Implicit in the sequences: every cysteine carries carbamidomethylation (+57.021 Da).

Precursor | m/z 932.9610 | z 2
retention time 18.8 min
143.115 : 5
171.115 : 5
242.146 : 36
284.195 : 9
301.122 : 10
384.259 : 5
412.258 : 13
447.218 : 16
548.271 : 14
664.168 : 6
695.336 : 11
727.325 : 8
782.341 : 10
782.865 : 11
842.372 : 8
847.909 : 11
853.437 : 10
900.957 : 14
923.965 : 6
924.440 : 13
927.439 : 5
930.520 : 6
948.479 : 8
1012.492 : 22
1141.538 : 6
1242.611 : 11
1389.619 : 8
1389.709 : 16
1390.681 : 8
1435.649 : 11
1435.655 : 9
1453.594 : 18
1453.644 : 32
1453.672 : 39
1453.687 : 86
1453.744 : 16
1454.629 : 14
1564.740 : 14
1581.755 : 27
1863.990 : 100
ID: AVIQPNTEGLM(+15.99)FTGNEK [confident, 99%]
Modifications: oxidation on M11
Chemical formula: C80H129N21O28S
Mass error: +2.0 ppm
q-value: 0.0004
Neutral mass: 1863.907 Da
Order taken from the database: A1-V2, P5-T7, G9-L10, G14-K17
Peak assignments: b2 = 171.115, b3 = 284.195, a4 = 384.259, b4 = 412.258, y4 = 447.218, y5 = 548.271, y6 = 695.336, y13(2+) = 727.325, y14-17(2+) = 782.865, y7 = 842.372, y15(2+) = 847.909, b8 = 853.437, p-64(2+) = 900.957, p-18(2+) = 923.965, p-17(2+) = 924.440, y9-64 = 948.479, y9 = 1012.492, y10 = 1141.538, y13-18 = 1435.655, y13 = 1453.672

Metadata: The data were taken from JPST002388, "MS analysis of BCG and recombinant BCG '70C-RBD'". Sauton medium cultures; culture filtrate and cell lysate separated by SDS-PAGE; 40 and 60 kDa bands excised, reduced, alkylated, in-gel trypsin digestion; nanoLC on TripleTOF 5600+ in data-dependent mode. The enzyme used for digestion was trypsin. The measurements were made on TripleTOF 5600.